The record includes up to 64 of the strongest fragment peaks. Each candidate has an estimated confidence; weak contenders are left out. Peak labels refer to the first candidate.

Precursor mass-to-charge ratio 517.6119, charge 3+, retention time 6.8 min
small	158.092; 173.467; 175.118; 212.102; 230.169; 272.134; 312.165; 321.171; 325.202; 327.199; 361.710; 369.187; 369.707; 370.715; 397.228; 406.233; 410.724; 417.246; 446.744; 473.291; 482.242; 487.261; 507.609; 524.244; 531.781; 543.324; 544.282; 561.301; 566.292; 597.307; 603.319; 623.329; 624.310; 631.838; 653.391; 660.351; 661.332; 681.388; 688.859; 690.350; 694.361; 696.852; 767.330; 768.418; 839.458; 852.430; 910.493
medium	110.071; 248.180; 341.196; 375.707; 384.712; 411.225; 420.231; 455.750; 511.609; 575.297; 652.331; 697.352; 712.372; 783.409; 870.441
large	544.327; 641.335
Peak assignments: 175.12 is y1, 487.26 is y4, 544.28 is y5, 641.34 is y6, 321.17 is y6++, 712.37 is y7, 783.41 is y8, 870.44 is y9, 473.29 is b3, 544.33 is b4, 681.39 is b5, 341.20 is b5++, 768.42 is b6, 384.71 is b6++, 839.46 is b7, 420.23 is b7++, 910.49 is b8, 455.75 is b8++, 631.84 is b12++, 688.86 is b13++, 158.09 is y1-NH3, 272.13 is y2-NH3, 369.19 is y3-NH3, 623.33 is y6-H2O, 624.31 is y6-NH3, 312.17 is y6-H2O++, 694.36 is y7-H2O, 852.43 is y9-H2O, 375.71 is b6-H2O++, 411.23 is b7-H2O++, 446.74 is b8-H2O++, 653.39 is a5, 511.61 is parent-H2O+++, 212.10 is int(PN), 110.07 is H immonium, 230.17 is cleaved tag
Plausible peptides: {"(+229.16)-VSGAHSAAPGTPNR": 0.99}
Mods: a TMT 6/10/11-plex tag on the N-terminus | Theoretical neutral mass: 1549.8164 Da | Precursor mass error: -1.6 ppm | Bonds covered: 10 of 13 | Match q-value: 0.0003 | Protein: Uncharacterized protein (CTHT_0025260, G0S5X4) | Position in protein: 157-170 | Neutral mass: 1549.814 Da

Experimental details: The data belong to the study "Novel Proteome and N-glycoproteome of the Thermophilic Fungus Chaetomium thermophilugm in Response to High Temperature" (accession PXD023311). organism=Thermochaetoides thermophila. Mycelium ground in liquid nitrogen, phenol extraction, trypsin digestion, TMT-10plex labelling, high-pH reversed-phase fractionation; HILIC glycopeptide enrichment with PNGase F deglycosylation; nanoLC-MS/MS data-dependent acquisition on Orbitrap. Sample conditions: strain: CGMCC 3.17990; material: mycelium; medium: CCM medium; time: 3 days growth; temperature: 30, 50 and 55 °C mixed in one TMT set; fraction: 12. Digestion of the proteins employed trypsin. Measured on Q Exactive Plus (HCD).